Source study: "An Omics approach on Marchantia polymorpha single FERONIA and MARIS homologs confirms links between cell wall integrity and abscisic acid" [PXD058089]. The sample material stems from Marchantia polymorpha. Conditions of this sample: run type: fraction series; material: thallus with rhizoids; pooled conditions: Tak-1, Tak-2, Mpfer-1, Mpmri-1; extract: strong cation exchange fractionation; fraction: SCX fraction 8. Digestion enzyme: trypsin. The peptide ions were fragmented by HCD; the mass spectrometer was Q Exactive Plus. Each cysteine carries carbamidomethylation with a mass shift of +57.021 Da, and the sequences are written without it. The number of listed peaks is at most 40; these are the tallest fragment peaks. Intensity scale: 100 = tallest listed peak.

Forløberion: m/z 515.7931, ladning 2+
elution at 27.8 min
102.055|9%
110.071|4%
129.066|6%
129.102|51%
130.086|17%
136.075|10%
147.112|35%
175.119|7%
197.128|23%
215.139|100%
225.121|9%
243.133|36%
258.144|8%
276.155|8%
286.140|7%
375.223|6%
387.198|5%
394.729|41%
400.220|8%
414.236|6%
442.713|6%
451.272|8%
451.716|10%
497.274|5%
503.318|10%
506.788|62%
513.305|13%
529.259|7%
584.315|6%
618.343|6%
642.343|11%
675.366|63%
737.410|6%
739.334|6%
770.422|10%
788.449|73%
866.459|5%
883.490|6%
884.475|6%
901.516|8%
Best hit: EILGDKVEK
Reliability: 0.99
Mods: none; Chemical formula: C45H79N11O16; Calculated mass: 1029.5706 Da; Intensity explained: 79%; Backbone bonds with an ion: 8 of 8; Neutral mass: 1029.572 Da; Residues whose order the peaks leave open: none
Matched peaks: 147.112 y(1) | 276.155 y(2) | 375.223 y(3) | 503.318 y(4) | 618.343 y(5) | 675.366 y(6) | 788.449 y(7) | 394.729 y(7)(2+) | 451.272 y(8)(2+) | 243.133 b(2) | 884.475 b(8) | 129.102 y(1)-H2O | 130.086 y(1)-NH3 | 258.144 y(2)-H2O | 225.121 b(2)-H2O | 866.459 b(8)-H2O | 102.055 a(1) | 215.139 a(2) | 506.788 p-H2O(2+) | 286.140 LGD internal | 400.220 GDKV internal | 414.236 LGDK internal